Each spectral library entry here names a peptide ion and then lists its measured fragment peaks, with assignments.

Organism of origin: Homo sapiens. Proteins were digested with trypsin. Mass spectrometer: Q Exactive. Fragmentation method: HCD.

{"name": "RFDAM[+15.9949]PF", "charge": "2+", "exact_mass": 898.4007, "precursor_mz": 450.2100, "mass_to_charge": [67.307,70.066,72.082,84.045,84.082,86.097,101.072,110.072,112.088,115.087,120.081,129.103,130.087,136.076,143.082,143.118,147.113,157.109,157.134,158.093,166.087,171.114,175.120,185.129,199.182,200.104,201.124,209.093,215.139,217.134,226.119,227.176,229.119,243.132,244.128,259.157,261.156,263.139,276.182,298.213,300.156,321.672,339.203,342.204,347.219,374.240,391.210,402.180,409.696,413.240,418.211,419.205,441.227,462.247,473.215,487.325,490.242,530.307,531.292,545.285,573.279,616.368,617.338,637.277], "h": [2,100,21,5,6,82,7,6,3,3,9,11,3,17,2,4,6,2,27,1,2,4,6,17,2,2,4,1,2,7,4,2,9,2,3,2,13,38,1,2,6,4,2,5,2,6,3,3,3,2,7,24,2,3,2,4,43,5,2,13,11,3,3,8], "annotation": ["","imm. P","","","","","","","imm. R-NH3","","imm. F","","","","","","","","","","y1+","","","","","","","","","","","","","","","","","y2+","a2+","","","","","","","","a3+","b3-NH3+","","","parent-CH4SO++","b3+","","a4+","b4-NH3+","","b4+","","","","b5-CH4SO+","","","b5+"]}
Probability correct: 95%

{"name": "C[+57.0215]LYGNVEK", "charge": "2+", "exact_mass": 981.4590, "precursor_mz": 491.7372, "mass_to_charge": [70.066,71.061,72.082,74.061,84.045,84.082,86.097,87.056,88.088,101.072,102.055,104.053,110.072,112.087,115.087,116.017,120.081,127.087,129.103,130.087,133.043,136.076,144.012,147.113,155.082,155.118,158.093,161.038,172.072,173.129,175.119,181.097,183.113,186.124,201.071,201.106,201.124,214.119,221.093,226.119,228.117,229.101,240.135,243.146,246.128,249.160,258.145,271.141,274.125,276.156,315.168,335.136,375.224,383.162,389.185,403.195,406.209,434.202,437.185,438.235,489.265,537.302,546.290,709.353], "h": [28,3,13,4,6,19,31,10,5,4,7,17,16,3,3,5,10,2,22,13,34,31,2,20,2,14,2,14,8,4,7,2,6,5,3,10,5,3,4,3,4,18,6,2,100,3,20,7,8,12,2,23,7,2,4,2,10,5,2,5,3,2,13,16], "annotation": ["","","imm. V","","imm. E-H2O","imm. K-NH3","imm. L/I","imm. N","","","imm. E","","","","","","","","y1-H2O+","y1-NH3+","a1+","imm. Y","","y1+","","","","","internal GN","","","","","internal NV-CO","","","","internal NV","internal YG","","","","","","a2+","","y2-H2O+","internal GNV","b2+","y2+","","internal YGN","y3+","","","","","internal YGNV","b3+","","y4+","","y5+","y6+"]}
Probability correct: 99%

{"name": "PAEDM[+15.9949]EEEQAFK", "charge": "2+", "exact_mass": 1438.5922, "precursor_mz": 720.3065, "mass_to_charge": [101.072,102.056,108.052,110.072,120.081,122.030,129.103,130.087,136.076,141.103,147.113,169.097,175.119,201.087,214.608,233.166,258.107,261.160,294.181,298.141,328.114,331.209,365.219,374.098,413.166,430.150,476.255,560.204,622.317,689.234,751.362,772.619,914.359,1109.216,1180.151], "h": [15,25,11,17,33,10,60,29,11,100,49,89,24,12,10,21,13,10,30,24,15,24,30,12,21,11,16,12,18,15,14,12,13,12,12], "annotation": ["imm. Q","imm. E","","","imm. F","","y1-H2O+","y1-NH3+","","a2+","y1+","b2+","","internal AE","","","internal EQ","","y2+","b3+","","","y3+","","b4+","","y4-NH3+","b5+","y5+","","y6+","","","",""]}
Probability correct: 99%